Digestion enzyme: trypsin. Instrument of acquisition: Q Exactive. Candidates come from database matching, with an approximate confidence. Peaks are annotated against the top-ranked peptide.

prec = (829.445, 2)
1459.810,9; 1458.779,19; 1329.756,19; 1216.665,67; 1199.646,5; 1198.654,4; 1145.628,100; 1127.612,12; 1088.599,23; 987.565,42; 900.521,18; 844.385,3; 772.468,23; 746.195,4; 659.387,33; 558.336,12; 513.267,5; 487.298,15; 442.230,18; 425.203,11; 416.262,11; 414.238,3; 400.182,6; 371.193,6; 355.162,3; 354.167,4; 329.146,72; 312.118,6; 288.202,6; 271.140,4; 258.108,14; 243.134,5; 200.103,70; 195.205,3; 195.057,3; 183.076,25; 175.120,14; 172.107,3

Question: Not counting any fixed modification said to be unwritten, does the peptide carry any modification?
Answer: Modifications to report: none.

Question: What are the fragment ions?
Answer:
175.120 → y1
288.202 → y2
416.262 → y3
487.298 → y4
558.336 → y5
659.387 → y6
772.468 → y7
900.521 → y8
987.565 → y9
1088.599 → y10
1145.628 → y11
1216.665 → y12
1329.756 → y13
1458.779 → y14
200.103 → b2
329.146 → b3
442.230 → b4
513.267 → b5
1127.612 → y11-H2O
1198.654 → y12-H2O
1199.646 → y12-NH3
183.076 → b2-NH3
312.118 → b3-NH3
425.203 → b4-NH3
172.107 → a2
414.238 → a4
243.134 → int EL
258.108 → int QE
271.140 → int AAQ
371.193 → int QEL

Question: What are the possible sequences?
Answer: AQELAGTSQITAAQLR
Certainty: 99%